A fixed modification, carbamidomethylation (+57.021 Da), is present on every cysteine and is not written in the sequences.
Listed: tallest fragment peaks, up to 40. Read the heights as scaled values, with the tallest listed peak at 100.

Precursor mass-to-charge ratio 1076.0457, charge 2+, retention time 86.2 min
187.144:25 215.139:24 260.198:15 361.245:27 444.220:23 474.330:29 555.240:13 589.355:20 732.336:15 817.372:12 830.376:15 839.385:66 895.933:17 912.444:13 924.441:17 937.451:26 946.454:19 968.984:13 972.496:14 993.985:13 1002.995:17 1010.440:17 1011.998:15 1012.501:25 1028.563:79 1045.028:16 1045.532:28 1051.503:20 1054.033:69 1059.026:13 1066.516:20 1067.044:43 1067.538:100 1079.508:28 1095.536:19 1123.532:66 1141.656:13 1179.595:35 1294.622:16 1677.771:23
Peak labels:
- 260.198: y(2) +LK
- 361.245: y(3) +T
- 474.330: y(4) +I
- 589.355: y(5) +D
- 1028.563: y(9)
- 1141.656: y(10) +I
- 1294.622: y(11) +D[Cation:Ca]
- 912.444: y(16)(2+)
- 968.984: y(17)(2+) +L
- 215.139: b(2) +TI
- 1010.440: b(9)
- 1123.532: b(10) +I
- 1677.771: b(15)
- 187.144: a(2)
- 1095.536: a(10)
- 1067.044: p-H2O(2+)
- 1067.538: p-NH3(2+)
- 555.240: int. PENVD
Candidates, best first:
1. TILSNQTVDIPENVDITLK plus a calcium ion in place of two protons (+37.947 Da), site not determined: probable
Protein match: Large ribosomal subunit protein uL6 (RPL9, P32969) | Location: 3-21 | Measured neutral mass: 2150.077 Da

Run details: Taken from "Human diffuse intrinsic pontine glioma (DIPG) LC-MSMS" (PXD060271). This one is from Homo sapiens. The digest was prepared with trypsin. Fragmentation: HCD; instrument: Q Exactive HF.